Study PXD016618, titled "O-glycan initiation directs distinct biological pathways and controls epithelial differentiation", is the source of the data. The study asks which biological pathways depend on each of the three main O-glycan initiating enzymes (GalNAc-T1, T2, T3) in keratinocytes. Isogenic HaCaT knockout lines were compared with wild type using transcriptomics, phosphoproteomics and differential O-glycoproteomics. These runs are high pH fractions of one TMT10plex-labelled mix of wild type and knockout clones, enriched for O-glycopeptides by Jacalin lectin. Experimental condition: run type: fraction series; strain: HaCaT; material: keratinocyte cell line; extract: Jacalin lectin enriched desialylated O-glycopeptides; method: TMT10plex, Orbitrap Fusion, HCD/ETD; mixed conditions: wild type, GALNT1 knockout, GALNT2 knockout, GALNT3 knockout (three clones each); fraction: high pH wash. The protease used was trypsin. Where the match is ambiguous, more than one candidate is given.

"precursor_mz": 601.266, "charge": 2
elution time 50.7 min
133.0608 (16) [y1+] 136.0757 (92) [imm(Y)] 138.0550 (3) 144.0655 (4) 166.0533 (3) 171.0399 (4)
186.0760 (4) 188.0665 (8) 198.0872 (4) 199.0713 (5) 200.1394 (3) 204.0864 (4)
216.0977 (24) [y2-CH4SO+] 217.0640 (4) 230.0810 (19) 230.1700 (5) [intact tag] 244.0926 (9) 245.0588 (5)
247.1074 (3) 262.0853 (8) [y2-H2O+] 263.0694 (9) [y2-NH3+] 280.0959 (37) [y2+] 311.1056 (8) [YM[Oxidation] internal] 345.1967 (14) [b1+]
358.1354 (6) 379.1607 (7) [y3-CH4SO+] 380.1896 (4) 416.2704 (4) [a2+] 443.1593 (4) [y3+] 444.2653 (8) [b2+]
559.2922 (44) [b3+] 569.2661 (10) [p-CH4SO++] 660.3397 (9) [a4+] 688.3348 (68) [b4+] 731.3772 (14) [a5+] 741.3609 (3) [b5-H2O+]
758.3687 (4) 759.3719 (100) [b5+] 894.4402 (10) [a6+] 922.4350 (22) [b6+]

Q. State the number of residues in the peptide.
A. A total of 8 residues.

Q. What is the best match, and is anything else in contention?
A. [TMT6plex]-DVDEAYM[Oxidation]N - 99%

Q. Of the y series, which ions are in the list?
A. y1, y2 and y3.

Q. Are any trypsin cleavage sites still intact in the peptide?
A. No.

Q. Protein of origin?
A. Keratin, type II cytoskeletal 8 (KRT8, P05787), residues 199 to 206.

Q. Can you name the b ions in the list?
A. b1, b2, b3, b4, b5 and b6.